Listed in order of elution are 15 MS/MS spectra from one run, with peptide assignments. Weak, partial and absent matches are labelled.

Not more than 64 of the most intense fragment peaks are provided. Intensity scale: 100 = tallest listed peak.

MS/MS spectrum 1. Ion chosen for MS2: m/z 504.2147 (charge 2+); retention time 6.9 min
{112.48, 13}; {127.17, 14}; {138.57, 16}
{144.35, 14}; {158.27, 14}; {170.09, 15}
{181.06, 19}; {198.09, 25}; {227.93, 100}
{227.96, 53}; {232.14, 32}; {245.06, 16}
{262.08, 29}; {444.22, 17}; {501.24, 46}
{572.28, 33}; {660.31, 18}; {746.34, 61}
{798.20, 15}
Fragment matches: y_2 (232.14); y_4 (444.22); y_5 (501.24); y_6 (572.28); y_8 (746.34); b_2 (262.08); b_2-64 (198.09); b_2-17 (245.06)
Proposed peptide: NM[Oxidation]SSAGPDGR
Match probability: 0.99

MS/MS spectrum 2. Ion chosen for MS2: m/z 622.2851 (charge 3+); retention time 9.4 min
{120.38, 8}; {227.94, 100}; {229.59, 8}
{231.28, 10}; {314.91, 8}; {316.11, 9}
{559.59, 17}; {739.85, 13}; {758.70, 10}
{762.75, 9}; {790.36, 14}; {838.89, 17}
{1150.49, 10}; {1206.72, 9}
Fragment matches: y_9 (1150.49); y_12^2 (739.85); y_13^2 (790.36); y_14^2 (838.89); y_14^3 (559.59)
Proposed peptide: TSPTAEKTDEEEKEDR
Match probability: 0.90

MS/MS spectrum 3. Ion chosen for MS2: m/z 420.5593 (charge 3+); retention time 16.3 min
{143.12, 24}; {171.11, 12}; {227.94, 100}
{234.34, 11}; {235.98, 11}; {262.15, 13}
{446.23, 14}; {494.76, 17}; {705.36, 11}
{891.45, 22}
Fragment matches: y_2 (262.15); y_6 (705.36); y_8 (891.45); y_8^2 (446.23); y_9^2 (494.76); b_2 (171.11); a_2 (143.12)
Proposed peptide: AVTPSVEAKDSR
Match probability: 0.90

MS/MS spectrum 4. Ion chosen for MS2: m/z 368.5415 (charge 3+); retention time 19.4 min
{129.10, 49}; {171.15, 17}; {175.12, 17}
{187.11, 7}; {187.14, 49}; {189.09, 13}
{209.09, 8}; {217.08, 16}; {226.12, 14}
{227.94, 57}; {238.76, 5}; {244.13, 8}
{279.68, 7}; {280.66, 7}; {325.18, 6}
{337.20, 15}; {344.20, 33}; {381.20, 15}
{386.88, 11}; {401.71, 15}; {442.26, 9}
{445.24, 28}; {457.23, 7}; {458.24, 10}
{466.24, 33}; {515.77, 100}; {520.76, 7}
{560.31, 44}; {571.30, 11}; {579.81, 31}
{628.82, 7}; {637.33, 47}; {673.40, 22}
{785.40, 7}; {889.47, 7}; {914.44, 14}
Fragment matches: y_1 (175.12); y_5 (560.31); y_5^2 (280.66); y_6 (673.40); y_6^2 (337.20); y_8 (889.47); y_8^2 (445.24); a_2 (187.14)
Proposed peptide: TISELGEKAR
Match probability: 0.90

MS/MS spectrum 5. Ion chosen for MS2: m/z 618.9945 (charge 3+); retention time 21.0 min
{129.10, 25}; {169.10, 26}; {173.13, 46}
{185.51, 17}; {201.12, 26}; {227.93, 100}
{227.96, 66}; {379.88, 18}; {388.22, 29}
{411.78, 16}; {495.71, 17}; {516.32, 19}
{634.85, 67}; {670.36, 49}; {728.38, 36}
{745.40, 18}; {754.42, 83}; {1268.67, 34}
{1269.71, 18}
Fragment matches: y_4 (388.22); y_5 (516.32); y_12 (1268.67); y_12^2 (634.85); y_13^2 (670.36); y_15^2 (754.42); b_2 (201.12); y_1-18 (129.10); y_15-18^2 (745.40); a_2 (173.13); int PA (169.10)
Proposed peptide: SLM[Oxidation]PAAPVESKPDKPSGK
Match probability: 0.90

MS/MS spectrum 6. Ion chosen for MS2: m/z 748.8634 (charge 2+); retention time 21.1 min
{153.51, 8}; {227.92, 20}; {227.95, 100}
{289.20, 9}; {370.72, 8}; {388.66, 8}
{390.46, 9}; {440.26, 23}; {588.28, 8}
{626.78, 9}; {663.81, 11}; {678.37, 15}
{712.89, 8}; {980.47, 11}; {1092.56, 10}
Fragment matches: y_4 (440.26); y_6 (678.37); y_10 (1092.56); y_12^2 (663.81)
Proposed peptide: AVSM[Oxidation]LDADHTPPAR
Match probability: 0.90

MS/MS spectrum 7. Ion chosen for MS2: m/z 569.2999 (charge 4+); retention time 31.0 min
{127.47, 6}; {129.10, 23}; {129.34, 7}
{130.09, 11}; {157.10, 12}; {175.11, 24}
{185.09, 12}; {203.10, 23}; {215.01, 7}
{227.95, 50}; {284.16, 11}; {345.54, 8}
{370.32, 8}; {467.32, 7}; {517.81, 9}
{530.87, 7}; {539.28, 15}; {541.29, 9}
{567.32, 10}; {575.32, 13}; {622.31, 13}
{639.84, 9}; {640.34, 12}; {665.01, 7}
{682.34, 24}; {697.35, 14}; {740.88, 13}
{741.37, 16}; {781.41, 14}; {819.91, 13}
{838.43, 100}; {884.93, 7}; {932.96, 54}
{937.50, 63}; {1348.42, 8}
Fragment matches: y_8^2 (517.81); y_8^3 (345.54); y_9^2 (575.32); y_10^2 (639.84); y_11^2 (697.35); y_12^2 (740.88); y_14^2 (819.91); y_16^2 (932.96); y_16^3 (622.31); y_17^3 (665.01); b_14^2 (741.37); y_10^2 iso1 (640.34)
Proposed peptide: LPAKPEASSDEDIQYRVVTR
Match probability: 0.90

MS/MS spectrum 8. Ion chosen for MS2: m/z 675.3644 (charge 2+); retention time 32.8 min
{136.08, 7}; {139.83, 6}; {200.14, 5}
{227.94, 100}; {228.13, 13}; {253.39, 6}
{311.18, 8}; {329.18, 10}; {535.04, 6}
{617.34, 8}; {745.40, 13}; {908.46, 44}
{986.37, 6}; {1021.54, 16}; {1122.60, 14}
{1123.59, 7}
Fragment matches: y_5 (617.34); y_6 (745.40); y_7 (908.46); y_8 (1021.54); b_2 (228.13); b_3 (329.18); a_2 (200.14); imm Y (136.08)
Proposed peptide: LNTIYQNNLTR
Match probability: 0.99

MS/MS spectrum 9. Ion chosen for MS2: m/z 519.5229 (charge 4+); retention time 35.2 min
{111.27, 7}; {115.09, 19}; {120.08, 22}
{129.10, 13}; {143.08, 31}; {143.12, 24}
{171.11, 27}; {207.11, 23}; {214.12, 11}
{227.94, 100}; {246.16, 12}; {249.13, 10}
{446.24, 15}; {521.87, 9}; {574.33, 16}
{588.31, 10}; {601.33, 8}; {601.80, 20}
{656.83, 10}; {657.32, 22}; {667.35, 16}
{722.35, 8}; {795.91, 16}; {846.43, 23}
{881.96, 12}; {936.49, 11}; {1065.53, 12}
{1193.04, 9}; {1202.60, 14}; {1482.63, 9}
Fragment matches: y_2 (246.16); y_4 (446.24); y_5 (574.33); y_8 (936.49); y_9 (1065.53); y_10 (1202.60); y_10^2 (601.80); y_13^2 (795.91); y_14^2 (846.43); y_15^2 (881.96); y_15^3 (588.31); b_2 (171.11); y_11-18^2 (656.83); y_11-17^2 (657.32); a_2 (143.12); int AA-28 (115.09); int AA (143.08); int AAA (214.12); int TF (249.13); imm F (120.08)
Proposed peptide: VAAAATFIQHESFQKAEAR
Match probability: 0.99

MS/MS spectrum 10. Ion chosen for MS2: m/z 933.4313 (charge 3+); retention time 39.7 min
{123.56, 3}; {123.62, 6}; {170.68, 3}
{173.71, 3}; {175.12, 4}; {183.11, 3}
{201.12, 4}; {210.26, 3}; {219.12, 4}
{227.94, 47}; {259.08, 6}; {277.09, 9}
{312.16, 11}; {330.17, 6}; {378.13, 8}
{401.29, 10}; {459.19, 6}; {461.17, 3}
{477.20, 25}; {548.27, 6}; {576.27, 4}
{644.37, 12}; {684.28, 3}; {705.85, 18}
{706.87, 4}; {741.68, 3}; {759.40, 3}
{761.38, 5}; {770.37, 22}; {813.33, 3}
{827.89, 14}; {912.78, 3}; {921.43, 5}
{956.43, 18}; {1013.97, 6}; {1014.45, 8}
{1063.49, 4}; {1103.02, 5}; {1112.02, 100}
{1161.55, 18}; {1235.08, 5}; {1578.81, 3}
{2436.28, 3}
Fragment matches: y_1 (175.12); y_3 (401.29); y_6 (644.37); y_7 (759.40); y_13^2 (705.85); y_14^2 (770.37); y_15^2 (827.89); y_18^2 (956.43); y_19^2 (1013.97); y_20^2 (1063.49); y_21^2 (1112.02); y_22^2 (1161.55); y_23^2 (1235.08); b_2 (201.12); b_3 (330.17); b_4 (477.20); b_5 (576.27); y_14-18^2 (761.38); y_21-18^2 (1103.02); b_2-18 (183.11); b_3-18 (312.16); b_4-18 (459.19); a_5 (548.27); int EM[Oxidation]-18 (259.08); int EM[Oxidation] (277.09); int TEM[Oxidation] (378.13)
Proposed peptide: VTEM[Oxidation]VPVDAADDEPGPERDDAGDLLR
Match probability: 0.99

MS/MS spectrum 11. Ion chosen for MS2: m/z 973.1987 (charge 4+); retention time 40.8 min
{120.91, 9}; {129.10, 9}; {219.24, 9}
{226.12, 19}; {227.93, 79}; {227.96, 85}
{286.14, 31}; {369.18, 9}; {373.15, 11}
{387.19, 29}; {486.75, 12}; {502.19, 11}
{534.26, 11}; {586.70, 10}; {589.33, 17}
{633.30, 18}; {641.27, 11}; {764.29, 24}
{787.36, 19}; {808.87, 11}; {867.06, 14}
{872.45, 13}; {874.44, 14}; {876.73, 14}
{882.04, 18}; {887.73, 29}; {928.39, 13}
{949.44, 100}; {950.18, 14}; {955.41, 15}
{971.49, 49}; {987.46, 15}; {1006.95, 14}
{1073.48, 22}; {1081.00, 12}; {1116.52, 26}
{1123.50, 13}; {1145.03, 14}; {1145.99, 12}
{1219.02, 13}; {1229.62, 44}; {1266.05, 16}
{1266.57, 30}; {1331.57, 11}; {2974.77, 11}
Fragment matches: y_5 (534.26); y_8 (874.44); y_9 (971.49); y_17^2 (949.44); y_17^3 (633.30); y_18^2 (1006.95); y_20^2 (1145.03); y_23^3 (887.73); b_5 (589.33); b_8 (872.45); b_9 (987.46); b_10 (1116.52); b_11 (1229.62); int PQM[Oxidation] (373.15); int PQM[Oxidation]E (502.19); int PDADEL (641.27); int PQM[Oxidation]EFD (764.29)
Proposed peptide: FKLEAPDADELPQM[Oxidation]EFDPGQDTYQHPPKDSSGQR
Match probability: 0.90

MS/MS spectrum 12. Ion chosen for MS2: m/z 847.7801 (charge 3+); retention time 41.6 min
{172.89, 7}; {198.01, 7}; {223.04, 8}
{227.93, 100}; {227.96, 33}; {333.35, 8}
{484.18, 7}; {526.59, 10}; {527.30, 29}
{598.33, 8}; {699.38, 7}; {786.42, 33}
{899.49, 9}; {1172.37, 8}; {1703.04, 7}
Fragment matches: y_5 (527.30); y_6 (598.33); y_7 (699.38); y_9 (899.49); b_7 (786.42)
Proposed peptide: RPLGNFTPPPTYAETLSTAPPASR
Match probability: 0.60

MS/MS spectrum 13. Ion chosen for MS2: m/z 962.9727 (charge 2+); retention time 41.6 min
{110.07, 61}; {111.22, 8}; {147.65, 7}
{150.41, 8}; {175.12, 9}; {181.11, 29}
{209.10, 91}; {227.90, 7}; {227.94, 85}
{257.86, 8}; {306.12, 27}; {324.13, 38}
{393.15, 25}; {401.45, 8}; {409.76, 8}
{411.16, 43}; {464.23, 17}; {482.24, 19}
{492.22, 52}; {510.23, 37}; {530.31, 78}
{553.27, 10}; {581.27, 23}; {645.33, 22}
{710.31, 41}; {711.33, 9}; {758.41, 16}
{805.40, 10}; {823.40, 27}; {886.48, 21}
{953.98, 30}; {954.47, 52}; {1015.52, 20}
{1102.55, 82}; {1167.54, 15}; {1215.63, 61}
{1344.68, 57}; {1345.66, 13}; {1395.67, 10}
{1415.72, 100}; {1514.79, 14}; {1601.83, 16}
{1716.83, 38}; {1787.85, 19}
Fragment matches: y_1 (175.12); y_4 (530.31); y_5 (645.33); y_6 (758.41); y_7 (886.48); y_8 (1015.52); y_9 (1102.55); y_10 (1215.63); y_11 (1344.68); y_12 (1415.72); y_13 (1514.79); y_14 (1601.83); y_15 (1716.83); y_16 (1787.85); b_2 (209.10); b_3 (324.13); b_4 (411.16); b_5 (510.23); b_6 (581.27); b_7 (710.31); b_8 (823.40); b_11 (1167.54); b_13 (1395.67); b_3-18 (306.12); b_4-18 (393.15); b_5-18 (492.22); a_2 (181.11); a_5 (482.24); a_6 (553.27); p-18^2 (953.98); p-17^2 (954.47); imm H (110.07)
Proposed peptide: HADSVAELSEQIDNLQR
Match probability: 0.99

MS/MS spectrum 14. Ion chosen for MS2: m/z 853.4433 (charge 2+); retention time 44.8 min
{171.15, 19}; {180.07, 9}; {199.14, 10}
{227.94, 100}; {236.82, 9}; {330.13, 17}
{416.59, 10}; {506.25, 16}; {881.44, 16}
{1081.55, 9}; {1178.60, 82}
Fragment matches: y_4 (506.25); y_7 (881.44); y_9 (1081.55); y_10 (1178.60); b_2 (199.14); a_2 (171.15); int EEA (330.13)
Proposed peptide: VVEEAPSIFLDTETR
Match probability: 0.90

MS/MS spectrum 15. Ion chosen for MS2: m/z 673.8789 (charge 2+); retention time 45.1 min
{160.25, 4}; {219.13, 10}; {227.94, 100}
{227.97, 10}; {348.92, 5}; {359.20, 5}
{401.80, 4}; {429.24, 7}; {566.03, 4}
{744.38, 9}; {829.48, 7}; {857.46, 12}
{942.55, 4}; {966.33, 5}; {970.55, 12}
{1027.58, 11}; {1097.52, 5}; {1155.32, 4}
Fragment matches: y_2 (219.13); b_7 (744.38); b_8 (857.46); b_8^2 (429.24); b_9 (970.55); b_10 (1027.58); a_9 (942.55)
Proposed peptide: YGGRPVNLLGTSL
Match probability: 0.90

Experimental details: Species in the dataset: Mus musculus and Heterocephalus glaber. The study asks how naked mole-rat hearts handle glycogen under anoxia and whether amylase protein is present in naked mole-rat and mouse organs. Heart, liver and brain homogenates from both species were separated by SDS-PAGE, and bands in the expected amylase size ranges were excised and analysed by proteomics to verify amylase. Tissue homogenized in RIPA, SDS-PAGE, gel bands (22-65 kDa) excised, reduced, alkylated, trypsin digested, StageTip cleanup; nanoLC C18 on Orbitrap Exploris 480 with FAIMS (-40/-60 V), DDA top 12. Conditions of this sample: extract: in-gel tryptic digest. Digested with trypsin. How were the spectra acquired? On Orbitrap Exploris 480, using HCD.